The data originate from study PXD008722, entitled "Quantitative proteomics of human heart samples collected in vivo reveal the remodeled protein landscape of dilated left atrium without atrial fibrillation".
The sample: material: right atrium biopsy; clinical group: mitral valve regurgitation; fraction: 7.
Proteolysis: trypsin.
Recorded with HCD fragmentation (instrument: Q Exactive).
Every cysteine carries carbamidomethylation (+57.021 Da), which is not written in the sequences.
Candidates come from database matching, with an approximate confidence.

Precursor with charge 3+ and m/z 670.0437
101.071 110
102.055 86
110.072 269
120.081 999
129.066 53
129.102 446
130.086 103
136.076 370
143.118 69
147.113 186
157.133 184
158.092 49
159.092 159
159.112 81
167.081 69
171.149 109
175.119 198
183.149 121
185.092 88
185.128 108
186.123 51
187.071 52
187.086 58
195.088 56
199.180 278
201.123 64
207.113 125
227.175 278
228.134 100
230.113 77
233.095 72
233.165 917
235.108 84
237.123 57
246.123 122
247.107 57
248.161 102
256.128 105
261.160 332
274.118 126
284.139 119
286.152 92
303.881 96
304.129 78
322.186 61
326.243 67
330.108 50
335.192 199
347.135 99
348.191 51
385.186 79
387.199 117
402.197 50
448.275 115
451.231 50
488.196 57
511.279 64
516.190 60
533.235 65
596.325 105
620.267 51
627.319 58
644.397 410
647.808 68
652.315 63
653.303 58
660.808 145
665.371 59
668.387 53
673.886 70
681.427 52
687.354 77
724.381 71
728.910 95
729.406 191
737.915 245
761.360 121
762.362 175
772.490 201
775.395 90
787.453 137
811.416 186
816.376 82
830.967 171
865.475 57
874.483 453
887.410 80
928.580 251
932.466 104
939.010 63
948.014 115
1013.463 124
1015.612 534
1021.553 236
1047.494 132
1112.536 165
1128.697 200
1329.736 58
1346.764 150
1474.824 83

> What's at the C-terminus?
Lysine (K).

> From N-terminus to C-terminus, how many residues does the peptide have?
Peptide length = 18 residues.

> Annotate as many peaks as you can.
147.11 y1; 248.16 y2; 335.19 y3; 448.28 y4; 644.40 y6; 772.49 y7; 928.58 y9; 1015.61 y10; 1128.70 y11; 1346.76 y12; 673.89 y12++; 1474.82 y13; 737.92 y13++; 787.45 y14++; 830.97 y15++; 874.48 y16++; 948.01 y17++; 261.16 b2; 348.19 b3; 129.10 y1-H2O; 130.09 y1-NH3; 159.09 y3-H2O++; 1329.74 y12-NH3; 665.37 y12-NH3++; 728.91 y13-H2O++; 729.41 y13-NH3++; 865.48 y16-H2O++; 939.01 y17-H2O++; 233.17 a2; 201.12 int(LS); 207.11 int(FS-CO); 228.13 int(VQ); 235.11 int(FS); 347.14 int(QW[Dioxidation]); 402.20 int(SSVQ); 533.24 int(SVQW[Dioxidation]); 101.07 Q immonium; 120.08 F immonium

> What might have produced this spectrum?
IFSSVQW[Dioxidation]LSGVKPVLSTK (confidence 0.90)

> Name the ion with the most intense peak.
m/z 120.081 is F immonium: the immonium ion of phenylalanine.

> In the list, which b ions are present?
b2 and b3.